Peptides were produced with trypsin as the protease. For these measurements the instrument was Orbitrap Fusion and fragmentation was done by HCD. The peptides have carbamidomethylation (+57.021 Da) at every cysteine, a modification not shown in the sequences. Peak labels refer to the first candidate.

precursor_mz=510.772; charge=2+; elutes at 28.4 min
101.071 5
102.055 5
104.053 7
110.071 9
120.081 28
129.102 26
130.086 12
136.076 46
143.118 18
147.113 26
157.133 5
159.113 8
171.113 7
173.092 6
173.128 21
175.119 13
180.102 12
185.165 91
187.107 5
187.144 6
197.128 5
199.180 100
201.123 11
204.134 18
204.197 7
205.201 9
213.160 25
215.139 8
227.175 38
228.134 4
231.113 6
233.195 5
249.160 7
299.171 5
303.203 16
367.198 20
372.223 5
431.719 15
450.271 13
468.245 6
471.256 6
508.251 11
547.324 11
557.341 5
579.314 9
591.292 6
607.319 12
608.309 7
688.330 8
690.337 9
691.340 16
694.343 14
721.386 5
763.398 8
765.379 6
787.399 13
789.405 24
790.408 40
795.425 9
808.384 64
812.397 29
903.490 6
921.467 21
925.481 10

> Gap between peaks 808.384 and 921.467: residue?
The peaks are 113.083 apart, matching leucine or isoleucine (L/I) with residue mass 113.084.

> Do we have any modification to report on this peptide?
No modification to report.

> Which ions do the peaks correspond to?
147.11	y1 +K
303.20	y3 +GV
450.27	y4 +F
579.31	y5 +E
694.34	y6 +D
808.38	y7 +N
921.47	y8 +L
213.16	b2 +VL
129.10	y1-H2O
130.09	y1-NH3
185.17	a2
102.06	imm(E)
120.08	imm(F)

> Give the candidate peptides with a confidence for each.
{"VLNDEFGVK": 0.98}

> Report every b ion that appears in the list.
b2.

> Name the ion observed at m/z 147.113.
The ion y1 accounts for m/z 147.113: the last residue (K), charge 1+.

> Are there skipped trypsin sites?
No missed cleavages.

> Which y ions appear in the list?
y1, y3, y4, y5, y6, y7 and y8.